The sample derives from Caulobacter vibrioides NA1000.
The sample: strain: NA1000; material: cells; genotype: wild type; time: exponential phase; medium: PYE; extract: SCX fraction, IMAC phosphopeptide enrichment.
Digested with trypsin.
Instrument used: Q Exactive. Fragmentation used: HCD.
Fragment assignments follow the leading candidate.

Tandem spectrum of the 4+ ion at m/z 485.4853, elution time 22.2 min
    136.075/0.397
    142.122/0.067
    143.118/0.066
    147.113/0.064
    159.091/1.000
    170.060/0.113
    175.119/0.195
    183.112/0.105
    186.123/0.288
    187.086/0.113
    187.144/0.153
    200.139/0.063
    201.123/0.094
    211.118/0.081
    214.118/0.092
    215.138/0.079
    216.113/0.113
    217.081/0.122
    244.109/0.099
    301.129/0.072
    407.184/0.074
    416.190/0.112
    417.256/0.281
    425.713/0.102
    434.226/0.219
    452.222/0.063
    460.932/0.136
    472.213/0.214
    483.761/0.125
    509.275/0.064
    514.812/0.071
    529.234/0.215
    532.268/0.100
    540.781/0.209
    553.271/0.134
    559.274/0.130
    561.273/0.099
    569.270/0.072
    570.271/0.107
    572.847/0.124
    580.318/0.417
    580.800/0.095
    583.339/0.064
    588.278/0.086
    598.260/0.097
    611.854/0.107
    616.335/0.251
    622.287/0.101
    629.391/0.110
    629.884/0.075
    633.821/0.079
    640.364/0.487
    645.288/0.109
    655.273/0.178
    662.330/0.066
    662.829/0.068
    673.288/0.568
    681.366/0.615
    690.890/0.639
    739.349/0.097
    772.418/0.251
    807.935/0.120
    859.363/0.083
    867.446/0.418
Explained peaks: 147.113: y1 | 417.256: y4 | 580.318: y5 | 681.366: y6 | 867.446: y7 | 434.226: y7(2+) | 483.761: y8(2+) | 540.781: y9(2+) | 633.821: y10(2+) | 662.330: y11(2+) | 472.213: b4 | 529.234: b5 | 673.288: b7 | 859.363: b8 | 425.713: y7-NH3(2+) | 532.268: y9-NH3(2+) | 211.118: b2-NH3 | 598.260: b6-H2O | 655.273: b7-H2O | 186.123: int. NV-CO | 214.118: int. NV | 216.113: int. GW-CO | 244.109: int. GW | 301.129: int. WN | 136.075: Y immonium | 159.091: W immonium | 662.829: y11(2+) iso1
Call: AREDGSGWNVWTYGGRK [confident]
Mods: none | Elemental formula: C85H123N27O26 | Theoretical neutral mass: 1937.9133 Da | Explained intensity: 56% | Cleavages seen: 11 of 16 | Species: Caulobacter vibrioides | Stretches of unproven order: A1-D4, G14-R16